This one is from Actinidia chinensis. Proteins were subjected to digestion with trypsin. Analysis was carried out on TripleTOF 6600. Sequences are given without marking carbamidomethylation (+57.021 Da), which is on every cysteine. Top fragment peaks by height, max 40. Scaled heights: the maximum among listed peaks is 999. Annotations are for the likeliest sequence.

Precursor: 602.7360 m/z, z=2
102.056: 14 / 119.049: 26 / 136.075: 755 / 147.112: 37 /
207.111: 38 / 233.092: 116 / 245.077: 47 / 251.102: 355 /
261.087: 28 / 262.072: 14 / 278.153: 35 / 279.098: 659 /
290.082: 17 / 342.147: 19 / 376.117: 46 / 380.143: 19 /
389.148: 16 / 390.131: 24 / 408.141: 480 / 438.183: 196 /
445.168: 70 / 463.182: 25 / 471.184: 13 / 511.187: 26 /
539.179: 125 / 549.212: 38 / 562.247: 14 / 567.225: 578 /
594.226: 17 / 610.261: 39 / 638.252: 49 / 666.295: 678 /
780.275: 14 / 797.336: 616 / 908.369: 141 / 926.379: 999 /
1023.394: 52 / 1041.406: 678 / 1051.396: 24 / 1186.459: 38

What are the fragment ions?
y1 +K 147.11 | y2 +M 278.15 | y3 +C 438.18 | y4 +E 567.23 | y5 +V 666.30 | y6 +M 797.34 | y7 +E 926.38 | y8 +D 1041.41 | b2 +YD 279.10 | b3 +E 408.14 | b4 +M 539.18 | b5 +V 638.25 | y4-H2O 549.21 | y7-H2O 908.37 | y8-H2O 1023.39 | b2-H2O 261.09 | b3-H2O 390.13 | a2 251.10 | a3 380.14 | a4 511.19 | p-NH3++ 594.23 | int. DE 245.08 | int. EC 290.08 | int. DEM 376.12 | int. VEC 389.15 | Imm-E 102.06 | Imm-Y 136.08

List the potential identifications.
YDEMVECMK
Confidence: 0.99

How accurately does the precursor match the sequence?
Error in ppm: -3.0 (calculated m/z 602.7378).

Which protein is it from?
14-3-3-like protein GF14 iota (CEY00_Acc06388, A0A2R6RFN9), residues 25 to 33; it is shared, with other genes numbering 3.

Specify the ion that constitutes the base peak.
The signal at m/z 926.379 is annotated y7: the last 7 residues (EMVECMK), charge 1+.